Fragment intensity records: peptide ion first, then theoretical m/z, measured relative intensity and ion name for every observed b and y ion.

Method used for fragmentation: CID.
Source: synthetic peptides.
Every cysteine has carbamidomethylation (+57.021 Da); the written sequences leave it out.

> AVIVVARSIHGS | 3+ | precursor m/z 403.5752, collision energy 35
163.071=1 y2; 171.113=72 b2; 207.111=1 y4²⁺; 284.197=16 b3; 300.130=2 y3; 328.677=2 y6²⁺; 355.240=7 b7²⁺; 364.196=7 y7²⁺;
383.265=6 b4; 413.214=1 y4; 413.730=32 y8²⁺; 455.298=1 b9²⁺; 463.264=106 y9²⁺; 482.334=2 b5; 500.246=4 y5; 519.806=1000 y10²⁺;
523.827=2 b10²⁺; 552.338=1 b11²⁺; 553.371=1 b6; 569.341=7 y11²⁺; 656.347=1 y6; 709.472=1 b7; 727.385=1 y7; 826.453=1 y8;
909.588=1 b9

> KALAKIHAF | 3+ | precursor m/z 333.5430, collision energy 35
157.115=15 b3²⁺; 166.086=327 y1; 192.634=4 b4²⁺; 200.139=12 b2; 237.123=175 y2; 244.137=48 y4²⁺; 256.681=15 b5²⁺; 308.184=13 y5²⁺;
343.703=13 y6²⁺; 374.182=30 y3; 381.753=129 b7²⁺; 384.261=63 b4; 400.245=93 y7²⁺; 417.271=1000 b8²⁺; 435.763=295 y8²⁺; 487.266=61 y4;
512.355=9 b5; 615.361=5 y5; 625.440=1 b6; 686.398=8 y6

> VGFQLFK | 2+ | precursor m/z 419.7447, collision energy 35
147.113=97 y1; 157.097=174 b2; 268.166=1 y4²⁺; 294.181=239 y2; 304.166=40 b3; 341.700=230 y5²⁺; 370.211=29 y6²⁺; 407.265=130 y3;
432.224=33 b4; 535.324=185 y4; 545.308=114 b5; 682.392=758 y5; 692.377=168 b6; 739.414=1000 y6

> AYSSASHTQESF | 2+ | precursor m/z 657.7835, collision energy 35
235.108=60 b2; 253.118=212 y2; 322.140=35 b3; 374.667=2 y6²⁺; 382.161=83 y3; 403.177=1 b8²⁺; 409.172=7 b4; 467.207=24 b9²⁺;
480.209=34 b5; 497.217=5 y9²⁺; 510.219=23 y4; 531.728=238 b10²⁺; 540.733=176 y10²⁺; 567.241=42 b6; 575.244=1000 b11²⁺; 611.267=41 y5;
622.265=39 y11²⁺; 704.300=63 b7; 748.326=44 y6; 805.348=55 b8; 835.358=154 y7; 906.395=55 y8; 933.406=371 b9; 993.427=86 y9;
1062.449=693 b10; 1080.459=248 y10; 1149.481=143 b11

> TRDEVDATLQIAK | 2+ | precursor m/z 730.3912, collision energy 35
218.150=51 y2; 258.156=86 b2; 331.234=156 y3; 337.216=24 y6²⁺; 373.183=172 b3; 394.183=5 b7²⁺; 430.248=18 y8²⁺; 444.707=99 b8²⁺;
459.293=108 y4; 501.249=122 b9²⁺; 502.226=228 b4; 544.303=70 y10²⁺; 565.278=151 b10²⁺; 572.377=195 y5; 601.294=189 b5; 621.820=179 b11²⁺;
657.338=161 b12²⁺; 673.424=287 y6; 716.321=1000 b6; 744.461=554 y7; 787.358=166 b7; 859.488=129 y8; 888.406=325 b8; 958.557=131 y9;
1001.490=326 b9; 1087.599=180 y10; 1129.548=638 b10; 1202.626=131 y11; 1242.632=457 b11; 1313.670=393 b12

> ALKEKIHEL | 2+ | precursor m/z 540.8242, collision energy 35
185.128=34 b2; 221.637=2 b4²⁺; 261.145=21 y2; 313.223=45 b3; 320.195=2 y5²⁺; 342.226=6 b6²⁺; 398.203=254 y3; 410.756=167 b7²⁺;
442.266=183 b4; 448.764=889 y7²⁺; 475.277=1000 b8²⁺; 505.306=190 y8²⁺; 511.287=170 y4; 570.361=69 b5; 639.382=196 y5; 683.445=153 b6;
768.425=399 y6; 820.504=287 b7; 896.520=217 y7; 949.547=6 b8; 1009.604=1 y8

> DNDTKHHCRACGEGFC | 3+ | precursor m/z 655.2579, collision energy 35
230.077=5 b2; 287.627=1 b5²⁺; 326.117=25 y2; 345.104=9 b3; 356.156=1 b6²⁺; 383.138=12 y3; 424.686=7 b7²⁺; 446.152=12 b4;
478.689=1 y8²⁺; 504.701=6 b8²⁺; 512.181=3 y4; 558.705=12 y9²⁺; 569.202=12 y5; 582.752=12 b9²⁺; 618.270=31 b10²⁺; 627.234=61 y10²⁺;
695.764=23 y11²⁺; 698.286=24 b11²⁺; 711.306=2 b6; 726.796=9 b12²⁺; 729.233=6 y6; 759.811=18 y12²⁺; 791.318=128 b13²⁺; 800.270=5 y7;
810.335=83 y13²⁺; 819.828=192 b14²⁺; 848.365=16 b7; 867.848=64 y14²⁺; 893.363=1000 b15²⁺; 924.870=1 y15²⁺; 956.371=6 y8; 1008.395=4 b8;
1116.402=9 y9; 1164.496=1 b9; 1235.533=1 b10; 1253.461=1 y10; 1390.520=1 y11; 1638.650=1 b14